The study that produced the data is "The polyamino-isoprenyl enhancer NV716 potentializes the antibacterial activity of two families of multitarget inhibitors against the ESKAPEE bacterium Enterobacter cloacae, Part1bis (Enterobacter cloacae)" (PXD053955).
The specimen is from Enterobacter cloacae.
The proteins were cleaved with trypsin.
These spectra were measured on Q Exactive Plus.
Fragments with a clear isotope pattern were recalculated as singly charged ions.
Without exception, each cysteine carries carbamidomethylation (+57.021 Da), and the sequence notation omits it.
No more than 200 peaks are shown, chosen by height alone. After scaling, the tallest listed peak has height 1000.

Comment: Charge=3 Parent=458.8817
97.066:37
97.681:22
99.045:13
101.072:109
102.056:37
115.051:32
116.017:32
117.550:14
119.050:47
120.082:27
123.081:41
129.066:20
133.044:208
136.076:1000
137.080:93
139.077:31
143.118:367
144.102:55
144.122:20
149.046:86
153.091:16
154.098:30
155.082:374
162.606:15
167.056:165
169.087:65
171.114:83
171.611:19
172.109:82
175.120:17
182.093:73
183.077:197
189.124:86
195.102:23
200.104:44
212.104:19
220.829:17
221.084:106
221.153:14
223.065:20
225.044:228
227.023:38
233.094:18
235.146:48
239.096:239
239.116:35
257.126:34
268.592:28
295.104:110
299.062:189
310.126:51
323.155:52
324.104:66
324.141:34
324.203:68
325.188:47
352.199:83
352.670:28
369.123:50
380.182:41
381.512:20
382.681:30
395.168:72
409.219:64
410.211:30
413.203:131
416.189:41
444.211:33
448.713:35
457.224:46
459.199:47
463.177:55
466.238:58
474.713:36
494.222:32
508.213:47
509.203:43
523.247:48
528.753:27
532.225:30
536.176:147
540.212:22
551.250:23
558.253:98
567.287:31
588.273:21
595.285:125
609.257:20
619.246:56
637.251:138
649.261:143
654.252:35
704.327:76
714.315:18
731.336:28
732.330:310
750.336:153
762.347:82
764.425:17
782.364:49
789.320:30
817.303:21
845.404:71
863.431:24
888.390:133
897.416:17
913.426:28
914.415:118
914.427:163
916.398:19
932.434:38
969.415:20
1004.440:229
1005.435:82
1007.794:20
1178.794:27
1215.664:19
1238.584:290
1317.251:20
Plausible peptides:
* QAGLGGEIICYVA and an aluminium ion in place of three protons (+23.958 Da), position not fixed by the fragments	probable, 90%
Organism: Enterobacter cloacae | Precursor neutral mass: 1373.623 Da
Interpreted peaks: 101.072 a1 | 133.044 imm C(cam) | 136.076 imm Y | 137.080 imm Y isotope | 171.114 y2-H2O | 172.109 a2 | 182.093 b2-H2O | 183.077 b2-NH3 | 189.124 y2 | 200.104 b2 | 239.116 b3-H2O | 257.126 b3 | 352.199 b4-H2O | 409.219 b5-H2O | 410.211 b5-NH3 | 466.238 b6-H2O | 540.212 int. E(al)IIC | 609.257 a7 | 619.246 b7-H2O | 637.251 b7 | 732.330 b8-H2O | 750.336 b8 | 845.404 b9-H2O | 863.431 b9